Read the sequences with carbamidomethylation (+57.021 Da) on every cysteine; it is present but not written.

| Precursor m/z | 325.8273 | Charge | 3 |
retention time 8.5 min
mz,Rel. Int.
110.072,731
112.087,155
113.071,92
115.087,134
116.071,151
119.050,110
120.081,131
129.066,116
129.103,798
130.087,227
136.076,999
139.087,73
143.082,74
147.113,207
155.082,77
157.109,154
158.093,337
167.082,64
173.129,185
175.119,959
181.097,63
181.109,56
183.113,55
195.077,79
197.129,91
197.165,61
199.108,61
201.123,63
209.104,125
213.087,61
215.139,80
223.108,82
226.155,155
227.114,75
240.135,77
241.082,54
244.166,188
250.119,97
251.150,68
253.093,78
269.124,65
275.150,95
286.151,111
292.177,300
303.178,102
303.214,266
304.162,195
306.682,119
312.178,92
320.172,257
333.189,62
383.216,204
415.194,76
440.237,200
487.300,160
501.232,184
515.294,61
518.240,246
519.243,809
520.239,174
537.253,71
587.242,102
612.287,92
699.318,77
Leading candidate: LYSGDHQR
Estimated confidence: confident, 99%
Could also be: none
Modified residues: none
Molecular formula: C41H62N14O14
Calculated monoisotopic mass: 974.4570 Da
Matched intensity: 34%
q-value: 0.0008
Protein: Pleckstrin homology domain-containing family A member 7 (Plekha7, Q3UIL6)
Protein's organism: Mus musculus
Measured neutral mass: 974.460 Da
Ion assignments:
110.072,imm(H)
112.087,imm(R-NH3)
136.076,imm(Y)
157.109,y1-H2O
158.093,y1-NH3
175.119,y1
286.151,y2-NH3
303.178,y2
440.237,y3
537.253,y4-H2O
612.287,y5
699.318,y6

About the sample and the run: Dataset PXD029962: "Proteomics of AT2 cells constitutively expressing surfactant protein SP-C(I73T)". Organism: Mus musculus. Experimental condition: strain: C57BL/6J; material: isolated lung alveolar type 2 cells; genotype: Sftpc I73T knock-in (I73T/CreERT). Proteins were cut into peptides with trypsin. Instrument and fragmentation method: Q Exactive HF, HCD.